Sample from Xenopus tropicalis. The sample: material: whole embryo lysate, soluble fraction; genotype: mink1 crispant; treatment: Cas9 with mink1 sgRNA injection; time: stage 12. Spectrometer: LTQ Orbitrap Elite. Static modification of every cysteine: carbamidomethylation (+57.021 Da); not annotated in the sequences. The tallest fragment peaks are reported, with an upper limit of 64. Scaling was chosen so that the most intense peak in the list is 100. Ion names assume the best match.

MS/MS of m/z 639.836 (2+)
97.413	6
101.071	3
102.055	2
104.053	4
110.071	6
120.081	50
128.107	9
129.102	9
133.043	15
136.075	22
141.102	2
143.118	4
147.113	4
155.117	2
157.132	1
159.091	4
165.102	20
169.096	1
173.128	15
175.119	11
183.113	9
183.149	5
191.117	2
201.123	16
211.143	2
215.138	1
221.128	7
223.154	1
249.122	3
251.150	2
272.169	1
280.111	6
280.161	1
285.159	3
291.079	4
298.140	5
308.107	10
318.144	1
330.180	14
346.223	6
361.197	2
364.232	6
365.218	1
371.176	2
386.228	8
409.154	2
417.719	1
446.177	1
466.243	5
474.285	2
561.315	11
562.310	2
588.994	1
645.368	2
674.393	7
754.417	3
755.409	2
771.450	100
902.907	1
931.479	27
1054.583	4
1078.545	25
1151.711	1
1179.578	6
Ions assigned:
771.45 y6+
120.08 Imm-F
931.48 y7+
1078.55 y8+
201.12 b2+
133.04 Imm-C(cam)
173.13 a2+
330.18 b3-H2O+
561.32 y4+
175.12 y1+
308.11 int(FC)
183.11 b2-H2O+
386.23 y6++
221.13 int(TF-CO)
674.39 y5+
280.11 int(FC-CO)
1179.58 y9+
466.24 y7++
183.15 int(PL-CO)
159.09 Imm-W
249.12 int(TF)
754.42 y6-NH3+
211.14 int(PL)
409.15 int(TFC)
361.20 y2+
474.29 y3+
371.18 int(CPL)
755.41 y6-NH3+ M+1
562.31 y4+ M+1
Candidates:
* VTFCPLSLWR	99%
PTMs: only the fixed ones; Bond coverage: 9 of 9